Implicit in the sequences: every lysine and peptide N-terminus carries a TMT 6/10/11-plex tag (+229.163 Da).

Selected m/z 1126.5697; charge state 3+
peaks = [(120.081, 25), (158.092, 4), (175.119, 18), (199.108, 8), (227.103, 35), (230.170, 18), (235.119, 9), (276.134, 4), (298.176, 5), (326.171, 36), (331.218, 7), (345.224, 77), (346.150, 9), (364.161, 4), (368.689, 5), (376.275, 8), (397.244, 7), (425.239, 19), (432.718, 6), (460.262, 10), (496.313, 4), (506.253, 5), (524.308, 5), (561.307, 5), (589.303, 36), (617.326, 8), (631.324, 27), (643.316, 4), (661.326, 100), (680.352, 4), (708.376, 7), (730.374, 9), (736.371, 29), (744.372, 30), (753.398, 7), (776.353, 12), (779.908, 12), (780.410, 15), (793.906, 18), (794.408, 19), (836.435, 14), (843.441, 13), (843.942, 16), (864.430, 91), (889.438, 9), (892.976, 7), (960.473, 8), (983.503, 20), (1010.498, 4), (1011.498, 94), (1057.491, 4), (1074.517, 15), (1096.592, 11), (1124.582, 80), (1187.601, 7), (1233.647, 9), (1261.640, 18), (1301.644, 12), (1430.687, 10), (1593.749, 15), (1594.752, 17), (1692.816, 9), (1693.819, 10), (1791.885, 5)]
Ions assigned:
imm. F: 120.081
y1-NH3: 158.092
y1: 175.119
internal-PE-CO: 199.108
internal-PE: 227.103
whole tag: 230.170
internal-HP: 235.119
internal-FQ: 276.134
internal-PEV: 326.171
b1: 331.218
y3: 345.224
internal-HPE-H2O: 346.150
internal-HPE: 364.161
internal-PEVV: 425.239
b2: 460.262
internal-PEVVV: 524.308
a3: 561.307
b3: 589.303
b8++: 631.324
y7-H2O: 643.316
y7: 661.326
a4: 708.376
b4: 736.371
b10++: 744.372
y8: 776.353
b11++: 793.906
b11++ 13C: 794.408
a5: 836.435
b12++: 843.441
b12++ 13C: 843.942
b5: 864.430
y9: 889.438
b13++: 892.976
y10: 960.473
a6: 983.503
y19++: 1010.498
b6: 1011.498
y11-NH3: 1057.491
y11: 1074.517
a7: 1096.592
b7: 1124.582
y12: 1187.601
a8: 1233.647
b8: 1261.640
y13: 1301.644
y14: 1430.687
y15: 1593.749
y15 13C: 1594.752
y16: 1692.816
y16 13C: 1693.819
y17: 1791.885
Sequence: TEEFQFLHPEVVVYENLNALDGGSDGLR
Confidence: near certain
Alternative assignments: none in contention
PTMs: only the fixed ones
Molecular formula: C148[13C]4H230N37[15N]O49
Theoretical neutral mass: 3376.6778 Da
Share of listed intensity explained: 92%
Cleavages seen: 23 of 27
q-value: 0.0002
Observed mass: 3376.687 Da
Residues whose order the peaks leave open: G22-D25, G26-L27

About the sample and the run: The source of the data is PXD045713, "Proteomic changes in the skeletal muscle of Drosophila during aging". The sample material stems from Drosophila melanogaster. Sample details: run type: fraction series; strain: w1118; material: thorax (skeletal muscle), male; mixed conditions: age 1 week and 8 weeks; fraction: 15. Cleavage enzyme: trypsin. MS instrument: Orbitrap Fusion | fragmentation: HCD.